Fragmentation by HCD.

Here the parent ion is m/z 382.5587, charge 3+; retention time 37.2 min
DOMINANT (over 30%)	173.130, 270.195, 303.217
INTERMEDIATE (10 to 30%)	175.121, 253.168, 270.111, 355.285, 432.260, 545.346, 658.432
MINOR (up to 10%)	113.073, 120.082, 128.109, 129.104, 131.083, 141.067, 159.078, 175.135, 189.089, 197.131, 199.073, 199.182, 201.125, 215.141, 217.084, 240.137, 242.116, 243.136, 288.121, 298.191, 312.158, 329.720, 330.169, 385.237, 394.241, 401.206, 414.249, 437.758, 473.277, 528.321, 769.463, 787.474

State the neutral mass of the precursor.
1144.654 Da, found by subtracting 1.00728 from the m/z and multiplying the difference by 3.

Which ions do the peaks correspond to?
175.121 y1, 303.217 y2, 432.260 y3, 545.346 y4, 658.432 y5, 329.720 y5^2+, 787.474 y6, 394.241 y6^2+, 437.758 y7^2+, 473.277 y8^2+, 201.125 b2, 414.249 y3-H2O, 528.321 y4-NH3, 769.463 y6-H2O, 385.237 y6-H2O^2+, 173.130 a2, 131.083 int(AS-CO), 141.067 int(AS-H2O), 159.078 int(AS), 189.089 int(SE-CO), 199.073 int(SE-H2O), 215.141 int(EL-CO), 217.084 int(SE), 243.136 int(EL), 270.111 int(ASE-H2O), 288.121 int(ASE), 312.158 int(SEL-H2O), 330.169 int(SEL), 401.206 int(IASE)

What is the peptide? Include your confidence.
SIASELIEKR (confidence 99%)

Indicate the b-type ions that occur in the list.
b2.